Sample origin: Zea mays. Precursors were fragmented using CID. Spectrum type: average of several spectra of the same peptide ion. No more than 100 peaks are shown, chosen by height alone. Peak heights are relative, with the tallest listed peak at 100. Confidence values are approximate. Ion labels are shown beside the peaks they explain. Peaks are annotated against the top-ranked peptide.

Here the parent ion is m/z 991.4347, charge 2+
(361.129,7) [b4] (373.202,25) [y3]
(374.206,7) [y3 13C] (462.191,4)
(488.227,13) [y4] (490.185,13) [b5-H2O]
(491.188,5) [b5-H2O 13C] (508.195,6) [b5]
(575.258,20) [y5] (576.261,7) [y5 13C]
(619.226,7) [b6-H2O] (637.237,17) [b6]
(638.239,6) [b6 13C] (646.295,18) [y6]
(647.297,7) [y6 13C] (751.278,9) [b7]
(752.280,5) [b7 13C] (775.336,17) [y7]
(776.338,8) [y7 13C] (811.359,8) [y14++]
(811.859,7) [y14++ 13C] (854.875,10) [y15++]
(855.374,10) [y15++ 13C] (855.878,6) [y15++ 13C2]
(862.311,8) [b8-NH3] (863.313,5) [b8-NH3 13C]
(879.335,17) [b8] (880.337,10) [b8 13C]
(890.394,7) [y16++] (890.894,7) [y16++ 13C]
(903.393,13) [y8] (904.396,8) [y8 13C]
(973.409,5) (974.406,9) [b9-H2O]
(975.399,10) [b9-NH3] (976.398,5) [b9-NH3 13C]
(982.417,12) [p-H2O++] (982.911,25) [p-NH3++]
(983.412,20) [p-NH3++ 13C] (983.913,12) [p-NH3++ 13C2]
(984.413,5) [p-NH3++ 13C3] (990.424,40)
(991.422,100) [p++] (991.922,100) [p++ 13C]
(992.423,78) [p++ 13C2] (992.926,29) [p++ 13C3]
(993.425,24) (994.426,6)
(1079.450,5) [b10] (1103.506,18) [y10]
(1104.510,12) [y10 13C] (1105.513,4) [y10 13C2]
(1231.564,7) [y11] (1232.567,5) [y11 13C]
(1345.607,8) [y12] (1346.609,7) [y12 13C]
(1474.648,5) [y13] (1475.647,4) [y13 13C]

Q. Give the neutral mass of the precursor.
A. Subtract 1.00728 from the m/z and multiply the result by 2: 1980.855 Da.

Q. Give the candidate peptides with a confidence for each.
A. DSASFENQLSQEASDPEK (0.99)

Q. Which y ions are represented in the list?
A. y3, y4, y5, y6, y7, y8, y10, y11, y12, y13, y14, y15 and y16.

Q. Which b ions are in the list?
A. b4, b5, b6, b7, b8 and b10.